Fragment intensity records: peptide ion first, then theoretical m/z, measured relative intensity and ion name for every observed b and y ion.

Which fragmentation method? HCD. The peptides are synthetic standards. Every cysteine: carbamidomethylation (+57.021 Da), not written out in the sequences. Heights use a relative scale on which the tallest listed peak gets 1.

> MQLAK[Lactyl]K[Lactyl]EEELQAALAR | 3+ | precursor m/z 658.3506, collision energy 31
501.314	1.00 [y5]
629.373	0.89 [y6]
430.277	0.49 [y4]
260.106	0.44 [b2]
742.457	0.33 [y7]
644.344	0.31 [b5]
359.240	0.28 [y3]
373.190	0.26 [b3]
175.119	0.20 [y1]
246.156	0.19 [y2]
444.228	0.19 [b4]
871.500	0.18 [y8]
1000.542	0.15 [y9]
844.460	0.14 [b6]
1231.588	0.08 [b9]
422.733	0.08 [b6(2+)]
973.502	0.08 [b7]
772.387	0.07 [b12(2+)]
1129.585	0.06 [y10]
864.448	0.05 [b14(2+)]
1102.545	0.05 [b8]
551.776	0.04 [b8(2+)]
1329.701	0.03 [y11]
487.255	0.03 [b7(2+)]
371.732	0.03 [y7(2+)]
315.190	0.02 [y6(2+)]
665.354	0.02 [y11(2+)]
1344.672	0.01 [b10]
215.642	0.01 [y4(2+)]
616.297	0.01 [b9(2+)]

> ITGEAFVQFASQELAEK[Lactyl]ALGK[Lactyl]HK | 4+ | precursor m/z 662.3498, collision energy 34
1125.626	1.00 [y9]
541.309	0.75 [y4]
725.430	0.71 [y6]
1054.589	0.65 [y8]
619.309	0.58 [b6]
925.547	0.54 [y7]
791.925	0.51 [y13(2+)]
654.393	0.50 [y5]
1238.710	0.49 [y10]
284.172	0.44 [y2]
900.978	0.44 [y15(2+)]
792.413	0.43 [y20(3+)]
827.444	0.41 [y14(2+)]
846.436	0.34 [b8]
215.139	0.32 [b2]
1367.753	0.32 [y11]
718.377	0.24 [b7]
684.380	0.23 [y11(2+)]
472.240	0.22 [b5]
484.288	0.18 [y3]
401.203	0.16 [b4]
147.113	0.14 [y1]
563.317	0.13 [y9(2+)]
748.409	0.12 [y12(2+)]
965.007	0.10 [y16(2+)]
1582.844	0.09 [y13]
463.277	0.08 [y7(2+)]
527.798	0.08 [y8(2+)]
993.504	0.07 [b9]
1014.542	0.05 [y17(2+)]
528.286	0.05 [y13(3+)]
272.160	0.04 [b3]
1495.812	0.03 [y12]
1653.881	0.03 [y14]
1123.594	0.02 [y19(2+)]

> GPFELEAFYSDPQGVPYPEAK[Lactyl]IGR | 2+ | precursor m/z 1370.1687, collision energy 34
1102.589	1.00 [y9]
1483.790	0.66 [y13]
842.473	0.25 [y7]
431.193	0.21 [b4]
616.378	0.20 [y5]
175.119	0.18 [y1]
232.140	0.15 [y2]
302.150	0.14 [b3]
744.356	0.11 [b7]
1685.849	0.10 [y15]
155.081	0.09 [b2]
345.224	0.08 [y3]
891.425	0.07 [b8]
544.277	0.07 [b5]
1258.679	0.07 [y11]
545.341	0.07 [y4]
1848.913	0.07 [y16]
673.319	0.05 [b6]

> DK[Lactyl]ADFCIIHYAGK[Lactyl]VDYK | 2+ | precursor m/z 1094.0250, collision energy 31
310.176	1.00 [y2]
1152.568	0.65 [y9]
316.150	0.41 [b2]
425.203	0.40 [y3]
1015.509	0.37 [y8]
387.187	0.30 [b3]
852.446	0.30 [y7]
502.214	0.25 [b4]
147.113	0.23 [y1]
524.271	0.22 [y4]
1265.652	0.21 [y10]
781.409	0.20 [y6]
649.283	0.15 [b5]
1463.662	0.14 [b12]
1378.737	0.07 [y11]
576.788	0.04 [y9(2+)]
724.388	0.03 [y5]
703.824	0.03 [b11(2+)]
633.330	0.03 [y10(2+)]
1406.641	0.02 [b11]
689.872	0.02 [y11(2+)]
1172.541	0.01 [b9]
1035.482	0.01 [b8]
769.887	0.01 [y12(2+)]
922.398	0.01 [b7]

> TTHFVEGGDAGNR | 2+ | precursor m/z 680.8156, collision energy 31
340.162	1.00 [b3]
417.220	0.77 [y4]
775.333	0.75 [y8]
874.401	0.72 [y9]
646.290	0.58 [y7]
1021.470	0.53 [y10]
175.119	0.47 [y1]
487.230	0.45 [b4]
579.768	0.25 [y11(2+)]
586.298	0.17 [b5]
589.269	0.11 [y6]
715.341	0.07 [b6]
289.162	0.07 [y2]
346.183	0.06 [y3]
203.103	0.05 [b2]
1158.529	0.03 [y11]
532.247	0.03 [y5]
944.411	0.02 [b9]
295.138	0.01 [y6(2+)]
511.239	0.01 [y10(2+)]
829.384	0.01 [b8]

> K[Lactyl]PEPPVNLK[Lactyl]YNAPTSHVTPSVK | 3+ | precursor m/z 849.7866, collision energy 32
427.219	1.00 [b3]
147.113	0.85 [y1]
1061.071	0.33 [y19(2+)]
430.266	0.32 [y4]
1052.573	0.27 [y10]
298.176	0.25 [b2]
531.314	0.22 [y5]
574.322	0.19 [b9(2+)]
834.436	0.18 [b7]
1123.611	0.17 [y11]
526.790	0.16 [y10(2+)]
854.473	0.15 [y8]
246.181	0.15 [y2]
767.441	0.11 [y7]
333.213	0.11 [y3]
1147.636	0.10 [b9]
947.520	0.09 [b8]
959.489	0.09 [b16(2+)]
1400.717	0.07 [y13]
955.521	0.06 [y9]
1237.654	0.06 [y12]
1600.833	0.06 [y14]
524.271	0.05 [b4]
562.309	0.04 [y11(2+)]
1310.699	0.04 [b10]
311.166	0.04 [b5(2+)]
1827.960	0.03 [y16]

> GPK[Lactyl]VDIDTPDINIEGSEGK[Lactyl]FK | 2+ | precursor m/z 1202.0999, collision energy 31
355.198	1.00 [b3]
1505.748	0.21 [y13]
454.266	0.21 [b4]
569.293	0.20 [b5]
147.113	0.13 [y1]
953.457	0.12 [y8]
494.297	0.12 [y3]
824.415	0.11 [y7]
1721.823	0.11 [y15]
797.404	0.08 [b7]
682.377	0.08 [b6]
294.181	0.08 [y2]
1180.584	0.07 [y10]
1408.695	0.06 [y12]
1066.542	0.06 [y9]
753.378	0.05 [y13(2+)]
1606.796	0.05 [y14]
898.452	0.03 [b8]
955.455	0.03 [b18(2+)]
1173.589	0.03 [y20(2+)]
1293.668	0.03 [y11]
862.423	0.02 [b16(2+)]
767.393	0.02 [y6]
1223.615	0.02 [b11]
1949.934	0.02 [y17]
861.415	0.02 [y15(2+)]
1723.839	0.01 [b16]
1636.807	0.01 [b15]
1337.658	0.01 [b12]
1579.785	0.01 [b14]

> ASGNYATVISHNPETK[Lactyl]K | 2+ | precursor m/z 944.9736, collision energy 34
674.372	1.00 [y5]
1125.590	0.68 [y9]
1012.506	0.67 [y8]
1325.706	0.46 [y11]
788.415	0.45 [y6]
1396.743	0.41 [y12]
1224.658	0.41 [y10]
347.229	0.37 [y2]
493.204	0.31 [b5]
925.474	0.28 [y7]
448.277	0.27 [y3]
330.141	0.25 [b4]
1215.575	0.16 [b12]
159.076	0.14 [b2]
564.241	0.11 [b6]
147.113	0.10 [y1]
665.289	0.09 [b7]
1559.806	0.08 [y13]
1441.671	0.06 [b14]
865.939	0.06 [y15(2+)]
577.319	0.06 [y4]
698.875	0.06 [y12(2+)]
1101.532	0.05 [b11]
663.357	0.05 [y11(2+)]
764.357	0.04 [b8]
216.098	0.03 [b3]